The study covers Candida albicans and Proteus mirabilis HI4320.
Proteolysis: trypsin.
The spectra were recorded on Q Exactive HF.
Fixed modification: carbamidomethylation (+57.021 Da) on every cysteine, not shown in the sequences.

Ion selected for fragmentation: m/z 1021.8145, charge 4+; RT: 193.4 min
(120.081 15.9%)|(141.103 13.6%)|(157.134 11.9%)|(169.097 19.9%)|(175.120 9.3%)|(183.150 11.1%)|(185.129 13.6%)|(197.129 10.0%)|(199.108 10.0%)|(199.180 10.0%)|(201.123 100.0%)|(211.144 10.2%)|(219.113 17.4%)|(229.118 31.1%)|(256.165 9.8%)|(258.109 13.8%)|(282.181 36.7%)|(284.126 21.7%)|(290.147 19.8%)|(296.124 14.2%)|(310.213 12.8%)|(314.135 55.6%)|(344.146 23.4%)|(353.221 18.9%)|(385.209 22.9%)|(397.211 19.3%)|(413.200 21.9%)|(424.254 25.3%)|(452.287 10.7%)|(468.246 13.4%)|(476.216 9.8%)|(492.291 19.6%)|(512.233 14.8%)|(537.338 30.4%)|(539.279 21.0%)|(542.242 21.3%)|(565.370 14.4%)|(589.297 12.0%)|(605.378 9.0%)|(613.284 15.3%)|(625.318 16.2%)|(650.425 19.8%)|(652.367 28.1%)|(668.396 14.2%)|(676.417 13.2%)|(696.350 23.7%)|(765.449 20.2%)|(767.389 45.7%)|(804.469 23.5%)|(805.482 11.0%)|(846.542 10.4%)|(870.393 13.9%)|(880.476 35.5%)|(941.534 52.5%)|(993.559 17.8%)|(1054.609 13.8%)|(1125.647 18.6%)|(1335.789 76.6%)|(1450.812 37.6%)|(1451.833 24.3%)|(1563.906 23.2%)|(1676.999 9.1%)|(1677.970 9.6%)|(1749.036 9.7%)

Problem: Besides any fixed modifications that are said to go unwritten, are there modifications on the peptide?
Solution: Negative.

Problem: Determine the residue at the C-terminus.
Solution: Arginine, i.e. R.

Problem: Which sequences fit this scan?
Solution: DIDPALAALILTLPTDVEAGEAFAIIDPIAIHQALGFIR
Est. probability: 0.99

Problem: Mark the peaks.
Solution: {"a2": 201.123, "y12": 1335.789, "int PTD": 314.135, "y8": 941.534, "b8": 767.389, "y13": 1450.812, "int PAL": 282.181, "b9": 880.476, "b2": 229.118, "int PALAAL": 537.338, "int PALAA": 424.254, "b7": 696.350, "y7": 804.469, "b3": 344.146, "y14": 1563.906, "int PTDV": 413.200, "int DPA": 284.126, "int PTDVE": 542.242, "int PA": 169.097, "int AFA": 290.147, "y4": 492.291, "int IDPA": 397.211, "int PALA": 353.221, "y10": 1125.647, "b10": 993.559, "int AF": 219.113, "b6": 625.318, "imm. F": 120.081, "int PTDVEA": 613.284, "b5": 512.233, "y12²⁺": 668.396, "int PTD-H2O": 296.124, "int EAG": 258.109, "y9": 1054.609, "int PA-CO": 141.103, "int AL": 185.129, "y6": 676.417, "int AL-CO": 157.134, "int LP-CO": 183.150, "int LP": 211.144, "int PT": 199.108, "int ALA": 256.165, "y1": 175.120, "y15": 1676.999, "y5": 605.378}

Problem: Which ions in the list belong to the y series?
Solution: y1, y4, y5, y6, y7, y8, y9, y10, y12, y13, y14 and y15.